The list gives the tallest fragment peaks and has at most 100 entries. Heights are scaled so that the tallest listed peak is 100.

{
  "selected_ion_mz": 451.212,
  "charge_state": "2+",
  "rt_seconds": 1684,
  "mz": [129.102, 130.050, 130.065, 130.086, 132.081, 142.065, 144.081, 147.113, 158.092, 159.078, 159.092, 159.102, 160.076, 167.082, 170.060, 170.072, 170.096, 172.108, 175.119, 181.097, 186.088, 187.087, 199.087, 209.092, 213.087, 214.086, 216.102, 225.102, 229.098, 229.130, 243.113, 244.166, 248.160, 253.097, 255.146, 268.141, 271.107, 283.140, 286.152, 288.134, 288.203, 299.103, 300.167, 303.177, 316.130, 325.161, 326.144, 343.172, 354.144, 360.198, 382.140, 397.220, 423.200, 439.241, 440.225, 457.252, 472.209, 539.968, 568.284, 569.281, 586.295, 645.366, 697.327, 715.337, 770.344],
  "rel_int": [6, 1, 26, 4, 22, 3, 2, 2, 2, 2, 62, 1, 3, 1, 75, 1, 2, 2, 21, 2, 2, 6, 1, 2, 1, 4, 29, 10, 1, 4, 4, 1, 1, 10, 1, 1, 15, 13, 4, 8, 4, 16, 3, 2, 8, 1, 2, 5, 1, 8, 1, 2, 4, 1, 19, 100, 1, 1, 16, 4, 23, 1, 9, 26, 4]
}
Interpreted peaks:
158.09,y1-NH3
159.09,imm W
175.12,y1
186.09,int. GQ
229.13,y4++
283.14,int. PGQ
286.15,y2-NH3
288.13,a2
303.18,y2
316.13,b2
343.17,y3-NH3
360.20,y3
439.24,y4-H2O
440.23,y4-NH3
457.25,y4
568.28,y5-H2O
586.30,y5
697.33,y6-H2O
715.34,y6
Leading candidate: WEEPGQR 0.99
Mods: none
Calculated monoisotopic mass: 900.4090 Da
Backbone bonds with an ion: 6 of 6
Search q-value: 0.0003
Measured neutral mass: 900.409 Da
Residues the ladder does not order: none

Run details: The proteins underwent trypsin digestion. Instrument: Q Exactive; fragmentation: HCD.